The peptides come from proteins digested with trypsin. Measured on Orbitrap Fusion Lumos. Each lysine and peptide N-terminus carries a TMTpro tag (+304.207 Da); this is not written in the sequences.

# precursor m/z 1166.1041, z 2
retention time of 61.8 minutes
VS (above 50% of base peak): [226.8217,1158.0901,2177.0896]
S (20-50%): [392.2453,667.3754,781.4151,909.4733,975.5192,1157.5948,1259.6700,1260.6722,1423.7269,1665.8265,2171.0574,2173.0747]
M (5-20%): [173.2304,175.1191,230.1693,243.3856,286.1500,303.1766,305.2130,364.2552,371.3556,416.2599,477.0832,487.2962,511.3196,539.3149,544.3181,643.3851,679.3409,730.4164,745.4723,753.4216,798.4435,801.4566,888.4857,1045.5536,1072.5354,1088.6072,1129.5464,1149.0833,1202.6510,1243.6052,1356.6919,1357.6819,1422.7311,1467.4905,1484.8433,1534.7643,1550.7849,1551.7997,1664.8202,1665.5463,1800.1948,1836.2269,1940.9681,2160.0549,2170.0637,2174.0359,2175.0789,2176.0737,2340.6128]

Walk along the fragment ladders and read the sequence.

A neutral mass of 2330.194 Da follows from the precursor at m/z 1166.1041 with charge 2+.

y ladder from the C-terminus, baseline water + proton = 19.018:
y1 175.1191: +156.1013 = R
y2 303.1766: +128.0575 = Q
y3 416.2599: +113.0833 = L/I
y4 487.2962: +71.0363 = A
y5 544.3181: +57.0219 = G
y6 643.3851: +99.0670 = V
y7 730.4164: +87.0313 = S
y8 801.4566: +71.0402 = A
y9 888.4857: +87.0291 = S
y10 975.5192: +87.0335 = S
y11 1088.6072: +113.0880 = L/I
y12 1202.6510: +114.0438 = N
y13 1259.6700: +57.0190 = G
y14 1422.7311: +163.0611 = Y
y15 1550.7849: +128.0538 = Q
y16 1664.8202: +114.0353 = N
From the end of the y ladder to the whole peptide (MH+): 666.38 = a stretch that the mass alone does not identify

For the b series, read from the N-terminus and start from a proton (1.007):
b1 392.2453: +391.2380 = S with the terminal +304.21
b2 539.3149: +147.0696 = F
b3 667.3754: +128.0605 = Q
b4 781.4151: +114.0397 = N
b5 909.4733: +128.0582 = Q
b6 1072.5354: +163.0621 = Y
b7 1129.5464: +57.0110 = G
b8 1243.6052: +114.0588 = N
b9 1356.6919: +113.0867 = L/I

Match = SFQNQYGNISSASVGAIQR, mass (calc.) = 2330.194 Da. These steps cannot tell L from I.

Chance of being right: 99%
Annotation:
* 175.1191 = y1+
* 303.1766 = y2+
* 416.2599 = y3+
* 487.2962 = y4+
* 544.3181 = y5+
* 643.3851 = y6+
* 730.4164 = y7+
* 801.4566 = y8+
* 888.4857 = y9+
* 975.5192 = y10+
* 1088.6072 = y11+
* 1202.6510 = y12+
* 1259.6700 = y13+
* 1422.7311 = y14+
* 1550.7849 = y15+
* 1664.8202 = y16+
* 392.2453 = b1+
* 539.3149 = b2+
* 667.3754 = b3+
* 781.4151 = b4+
* 909.4733 = b5+
* 1072.5354 = b6+
* 1129.5464 = b7+
* 1243.6052 = b8+
* 1356.6919 = b9+
* 286.1500 = y2-NH3+
* 364.2552 = a1+
* 511.3196 = a2+
* 753.4216 = a4+
* 1157.5948 = p-NH3++
* 305.2130 = whole tag
* 1260.6722 = y13+ M+1
* 1423.7269 = y14+ M+1
* 1551.7997 = y15+ M+1